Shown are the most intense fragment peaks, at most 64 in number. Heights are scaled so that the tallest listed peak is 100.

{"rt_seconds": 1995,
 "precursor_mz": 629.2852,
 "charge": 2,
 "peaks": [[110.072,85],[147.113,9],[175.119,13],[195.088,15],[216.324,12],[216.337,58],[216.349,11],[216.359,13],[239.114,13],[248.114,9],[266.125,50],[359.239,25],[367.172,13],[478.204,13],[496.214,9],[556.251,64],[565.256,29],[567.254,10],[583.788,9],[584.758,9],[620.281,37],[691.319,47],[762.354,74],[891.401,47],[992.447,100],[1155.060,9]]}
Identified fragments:
- y1+ +R, 175.119
- y3+ +LA, 359.239
- y6+ +GC[Carbamidomethyl]D, 691.319
- y7+ +A, 762.354
- y8+ +E, 891.401
- y9+ +T, 992.447
- y10++ +H, 565.256
- b3+ +AGH, 266.125
- b4+ +T, 367.172
- b5+ +E, 496.214
- b6+ +A, 567.254
- y10-H2O++, 556.251
- y11-H2O++, 584.758
- b3-H2O+, 248.114
- b5-H2O+, 478.204
- precursor-H2O++, 620.281
- GH internal, 195.088
- HT internal, 239.114
- imm(H), 110.072
Ranked matches:
#1 AGHTEAGC[Carbamidomethyl]DLAR	99%
Modified residues: carbamidomethylation on C8
Precursor mass error: -0.7 ppm
Backbone bonds with an ion: 7 of 11
Measured neutral mass: 1256.556 Da

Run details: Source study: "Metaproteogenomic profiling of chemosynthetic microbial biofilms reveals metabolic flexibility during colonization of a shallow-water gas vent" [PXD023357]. Recorded for this sample: organism: microbial mat metagenome (Epsilon- and Gammaproteobacteria); material: filamentous microbial biofilm; setting: shallow-water marine gas vent, about 3 m depth; extract: total protein, Laemmli buffer and urea, in-gel trypsin digest; method: label-free nanoLC-MS/MS, C18, Q Exactive HF, data-dependent acquisition. Digestion enzyme: trypsin.